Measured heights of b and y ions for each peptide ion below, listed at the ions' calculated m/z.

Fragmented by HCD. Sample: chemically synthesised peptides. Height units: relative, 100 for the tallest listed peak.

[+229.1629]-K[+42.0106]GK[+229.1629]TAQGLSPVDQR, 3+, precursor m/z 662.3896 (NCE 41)
175.119	15	y1
303.178	100	y2
400.276	9	b1
407.781	3	b3(2+)
418.204	2	y3
457.297	2	b2
458.305	5	b4(2+)
493.824	7	b5(2+)
557.853	11	b6(2+)
586.364	24	b7(2+)
614.326	6	y5
642.906	11	b8(2+)
686.422	14	b9(2+)
701.358	3	y6
784.482	2	b11(2+)
793.447	2	y13(2+)
841.996	5	b12(2+)
871.463	4	y8
999.522	1	y9
1070.559	2	y10

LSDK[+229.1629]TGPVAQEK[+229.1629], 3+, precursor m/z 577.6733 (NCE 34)
201.123	3	b2
316.150	1	b3
317.192	4	y3(2+)
352.711	2	y4(2+)
376.276	58	y1
402.245	5	y5(2+)
416.242	6	b6(2+)
450.771	28	y6(2+)
464.769	8	b7(2+)
479.282	7	y7(2+)
505.318	75	y2
514.303	9	b8(2+)
529.806	1	y8(2+)
549.821	8	b9(2+)
613.851	2	b10(2+)
633.377	79	y3
673.408	11	b4
704.414	100	y4
708.435	3	y9(2+)
765.948	4	y10(2+)
774.456	13	b5
803.482	18	y5
809.464	2	y11(2+)
831.477	29	b6
900.535	11	y6
957.557	6	y7
1027.599	5	b8
1098.636	3	b9

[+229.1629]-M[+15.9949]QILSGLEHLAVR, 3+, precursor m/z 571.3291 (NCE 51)
175.119	100	y1
274.187	16	y2
298.187	14	y5(2+)
345.224	48	y3
377.206	76	b1
458.309	71	y4
505.264	100	b2
595.367	48	y5
618.348	24	b3
724.410	19	y6
731.432	5	b4
818.464	3	b5
837.494	3	y7
875.486	3	b6
894.516	9	y8
981.548	14	y9
1094.632	3	y10

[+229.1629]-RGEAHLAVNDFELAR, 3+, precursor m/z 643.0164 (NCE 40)
175.119	41	y1
222.150	1	b2(2+)
246.156	5	y2
286.671	21	b3(2+)
322.190	16	b4(2+)
359.240	14	y3
386.271	6	b1
390.719	100	b5(2+)
443.293	1	b2
447.261	32	b6(2+)
482.780	24	b7(2+)
488.283	6	y4
532.314	3	b8(2+)
572.335	23	b3
589.336	5	b9(2+)
635.351	35	y5
643.372	42	b4
646.849	15	b10(2+)
720.383	3	b11(2+)
750.378	7	y6
780.431	24	b5
784.905	1	b12(2+)
864.421	17	y7
963.489	12	y8
1034.526	17	y9
1147.611	5	y10

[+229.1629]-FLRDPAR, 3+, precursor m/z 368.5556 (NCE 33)
172.108	7	y3(2+)
175.119	40	y1
246.156	6	y2
307.672	2	y5(2+)
323.716	17	b3(2+)
343.209	100	y3
364.214	5	y6(2+)
377.239	29	b1
381.229	77	b4(2+)
429.755	8	b5(2+)
458.236	7	y4
465.274	10	b6(2+)
490.323	14	b2

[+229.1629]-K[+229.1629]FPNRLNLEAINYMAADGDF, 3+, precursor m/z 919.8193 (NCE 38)
166.086	29	y1
281.113	11	y2
294.218	3	b1(2+)
338.135	2	y3
367.752	2	b2(2+)
453.162	2	y4
524.199	1	y5
551.350	5	b5(2+)
587.428	13	b1
607.892	1	b6(2+)
664.914	7	b7(2+)
721.456	5	b8(2+)
734.497	6	b2
785.977	56	b9(2+)
821.496	69	b10(2+)
878.038	31	b11(2+)
935.059	100	b12(2+)
1016.591	19	b13(2+)
1082.111	7	b14(2+)
1117.630	3	b15(2+)
1210.662	1	b17(2+)
1570.947	1	b9

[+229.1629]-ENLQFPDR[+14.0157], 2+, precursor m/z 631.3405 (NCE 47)
189.135	100	y1
304.162	2	y2
359.213	35	b1
401.214	15	y3
473.256	68	b2
548.283	6	y4
586.340	31	b3
676.341	3	y5
714.398	23	b4
789.425	2	y6
861.467	2	b5
903.468	2	y7